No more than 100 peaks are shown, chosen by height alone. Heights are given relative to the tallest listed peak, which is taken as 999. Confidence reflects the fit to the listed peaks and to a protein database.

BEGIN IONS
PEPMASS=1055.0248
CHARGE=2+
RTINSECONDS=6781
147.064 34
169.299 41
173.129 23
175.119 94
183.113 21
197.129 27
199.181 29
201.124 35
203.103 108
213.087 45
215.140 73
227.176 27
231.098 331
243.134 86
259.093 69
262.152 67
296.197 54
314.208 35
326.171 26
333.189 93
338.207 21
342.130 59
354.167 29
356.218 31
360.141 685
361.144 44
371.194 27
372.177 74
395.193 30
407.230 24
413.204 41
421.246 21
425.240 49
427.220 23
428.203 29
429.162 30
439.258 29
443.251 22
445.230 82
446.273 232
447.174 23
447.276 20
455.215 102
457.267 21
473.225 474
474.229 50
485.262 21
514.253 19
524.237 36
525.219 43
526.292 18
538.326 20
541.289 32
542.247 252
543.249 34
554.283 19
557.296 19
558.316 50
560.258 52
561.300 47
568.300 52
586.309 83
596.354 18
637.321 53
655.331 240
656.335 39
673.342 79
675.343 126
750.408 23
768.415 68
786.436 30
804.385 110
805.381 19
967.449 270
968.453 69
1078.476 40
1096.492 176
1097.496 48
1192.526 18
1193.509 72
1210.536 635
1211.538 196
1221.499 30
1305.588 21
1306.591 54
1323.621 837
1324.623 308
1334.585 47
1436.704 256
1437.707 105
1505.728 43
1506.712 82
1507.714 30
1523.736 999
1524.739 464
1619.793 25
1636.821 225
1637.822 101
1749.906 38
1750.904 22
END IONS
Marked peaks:
- int(IS-CO), 173.129
- y1, 175.119
- int(IS-H2O), 183.113
- int(LI-CO), 199.181
- int(IS), 201.124
- a2, 203.103
- b2-H2O, 213.087
- int(EL-CO), 215.140
- int(LI), 227.176
- b2, 231.098
- int(EL), 243.134
- int(EE), 259.093
- y2, 262.152
- int(LIS-H2O), 296.197
- int(LIS), 314.208
- y3, 333.189
- int(ELI-H2O), 338.207
- b3-H2O, 342.130
- int(EEL-H2O), 354.167
- int(ELI), 356.218
- b3, 360.141
- b3 isotope, 361.144
- int(EEL), 372.177
- int(ELIS), 443.251
- a4, 445.230
- y4, 446.273
- y4 isotope, 447.276
- b4-H2O, 455.215
- b4, 473.225
- b4 isotope, 474.229
- int(EELI), 485.262
- a5, 558.316
- y5, 561.300
- b5-H2O, 568.300
- b5, 586.309
- b6-H2O, 655.331
- b6-H2O isotope, 656.335
- b6, 673.342
- y6, 675.343
- b7-H2O, 768.415
- y7, 804.385
- y7 isotope, 805.381
- y8, 967.449
- y8 isotope, 968.453
- y9-H2O, 1078.476
- y9, 1096.492
- y9 isotope, 1097.496
- y10-H2O, 1192.526
- y10-NH3, 1193.509
- y10, 1210.536
- y10 isotope, 1211.538
- y11-NH3, 1306.591
- y11, 1323.621
- y11 isotope, 1324.623
- y12, 1436.704
- y12 isotope, 1437.707
- y13-H2O, 1505.728
- y13-NH3, 1506.712
- y13-NH3 isotope, 1507.714
- y13, 1523.736
- y13 isotope, 1524.739
- y14-NH3, 1619.793
- y14, 1636.821
- y14 isotope, 1637.822
- y15, 1749.906
- y15 isotope, 1750.904
Interpretation: TEELISIINEYENDLASR - 0.99
Formula: C90H145N23O35; Monoisotopic mass: 2108.0273 Da; Mass error: +3.7 ppm; Share of listed intensity explained: 88%; Protein's organism: Methanococcus maripaludis; Precursor neutral mass: 2108.035 Da

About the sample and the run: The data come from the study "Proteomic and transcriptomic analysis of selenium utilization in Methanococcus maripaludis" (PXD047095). The specimen is from Methanococcus maripaludis. Sample details: strain: JJ (DSM 2067); genome: CP026606; material: cells; medium: McSe medium. The proteins underwent trypsin digestion. Peptides were fragmented with HCD and the spectra were recorded on Q Exactive.